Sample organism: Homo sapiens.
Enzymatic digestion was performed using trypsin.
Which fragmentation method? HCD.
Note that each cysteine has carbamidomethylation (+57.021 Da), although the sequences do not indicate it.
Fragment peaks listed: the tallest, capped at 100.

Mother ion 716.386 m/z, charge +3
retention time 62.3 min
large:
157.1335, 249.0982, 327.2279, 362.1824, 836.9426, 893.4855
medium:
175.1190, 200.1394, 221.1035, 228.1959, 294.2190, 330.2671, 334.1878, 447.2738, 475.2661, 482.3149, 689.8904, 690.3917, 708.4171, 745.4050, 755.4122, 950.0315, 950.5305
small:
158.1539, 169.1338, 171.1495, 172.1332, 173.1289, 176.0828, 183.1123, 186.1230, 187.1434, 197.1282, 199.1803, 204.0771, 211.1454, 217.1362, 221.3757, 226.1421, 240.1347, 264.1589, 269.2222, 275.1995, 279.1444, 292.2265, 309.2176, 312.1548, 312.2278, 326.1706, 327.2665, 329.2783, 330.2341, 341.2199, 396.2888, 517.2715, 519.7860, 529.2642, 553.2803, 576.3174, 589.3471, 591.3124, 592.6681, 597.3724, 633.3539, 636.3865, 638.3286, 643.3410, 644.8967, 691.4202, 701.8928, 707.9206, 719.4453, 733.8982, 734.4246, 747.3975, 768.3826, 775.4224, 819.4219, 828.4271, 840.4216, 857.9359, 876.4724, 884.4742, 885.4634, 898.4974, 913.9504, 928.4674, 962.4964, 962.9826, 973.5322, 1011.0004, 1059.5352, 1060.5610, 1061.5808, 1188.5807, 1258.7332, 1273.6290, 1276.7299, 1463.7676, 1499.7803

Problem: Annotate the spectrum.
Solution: y1 = 175.1190; a2 = 221.1035; b2 = 249.0982; a3 = 334.1878; int LNL = 341.2199; b3 = 362.1824; a4 = 447.2738; b4 = 475.2661; y8++ = 519.7860; y10++ = 633.3539; b5 = 638.3286; y11++ = 689.8904; y11++ 13C = 690.3917; y6 = 745.4050; y12++ = 755.4122; y13-NH3++ = 828.4271; y13++ = 836.9426; y7-NH3 = 884.4742; y14++ = 893.4855; b15-H2O++ = 928.4674; y15++ = 950.0315; y15++ 13C = 950.5305; b12 = 1499.7803

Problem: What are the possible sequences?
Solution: (pyro)-QHLIYMLNLHRPTCIVR [99%]

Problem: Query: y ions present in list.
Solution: y1, y6, y8, y10, y11, y12, y13, y14 and y15.

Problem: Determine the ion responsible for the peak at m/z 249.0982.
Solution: The peak at m/z 249.0982 is the ion b2, which here means the first 2 residues (QH), charge 1+.

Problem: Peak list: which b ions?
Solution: b2, b3, b4, b5 and b12.

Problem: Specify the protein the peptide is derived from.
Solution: Cyclic AMP-dependent transcription factor ATF-3 (ATF3, P18847), residues 140 to 156.